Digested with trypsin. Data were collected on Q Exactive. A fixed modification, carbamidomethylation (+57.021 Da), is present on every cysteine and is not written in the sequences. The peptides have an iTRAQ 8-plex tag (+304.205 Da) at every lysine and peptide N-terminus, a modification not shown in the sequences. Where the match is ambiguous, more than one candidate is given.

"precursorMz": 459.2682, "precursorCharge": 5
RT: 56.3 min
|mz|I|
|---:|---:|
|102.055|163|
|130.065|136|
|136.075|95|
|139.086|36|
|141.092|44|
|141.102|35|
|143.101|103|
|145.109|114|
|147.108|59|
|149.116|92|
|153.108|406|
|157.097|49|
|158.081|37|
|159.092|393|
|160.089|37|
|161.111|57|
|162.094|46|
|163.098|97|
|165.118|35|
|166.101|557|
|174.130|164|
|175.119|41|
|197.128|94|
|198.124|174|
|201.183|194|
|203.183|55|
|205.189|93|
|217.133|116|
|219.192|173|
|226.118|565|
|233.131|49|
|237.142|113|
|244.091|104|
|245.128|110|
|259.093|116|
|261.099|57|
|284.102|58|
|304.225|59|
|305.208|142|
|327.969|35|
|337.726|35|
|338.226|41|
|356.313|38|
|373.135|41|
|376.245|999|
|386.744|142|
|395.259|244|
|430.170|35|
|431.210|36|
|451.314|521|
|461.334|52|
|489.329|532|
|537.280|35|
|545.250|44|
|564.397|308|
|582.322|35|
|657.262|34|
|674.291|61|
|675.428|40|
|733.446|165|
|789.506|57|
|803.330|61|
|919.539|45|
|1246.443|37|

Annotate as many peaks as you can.
376.245  b1
226.118  int. PQ
489.329  b2
451.314  y1
159.092  imm W
564.397  y2
395.259  y4 2+
198.124  int. PQ-CO
733.446  b4
102.055  imm E
305.208  cleaved tag
386.744  y4-NH3 2+
217.133  int. PF-CO
245.128  int. PF
244.091  int. NE
197.128  int. VP
674.291  int. PFWNE
803.330  int. PFWNEE
789.506  y4
461.334  a2
545.250  int. PFWN
675.428  y3-NH3
430.170  int. WNE

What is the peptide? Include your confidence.
ALPFWNEEIVPQIK
Conf.: high

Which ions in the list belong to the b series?
b1, b2 and b4.

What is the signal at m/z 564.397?
m/z 564.397 is due to y2, that is, the last 2 residues (IK), charge 1+.

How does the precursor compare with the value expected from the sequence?
Since the calculated m/z is 459.2701, the error works out to -4.0 ppm.

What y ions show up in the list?
y1, y2 and y4.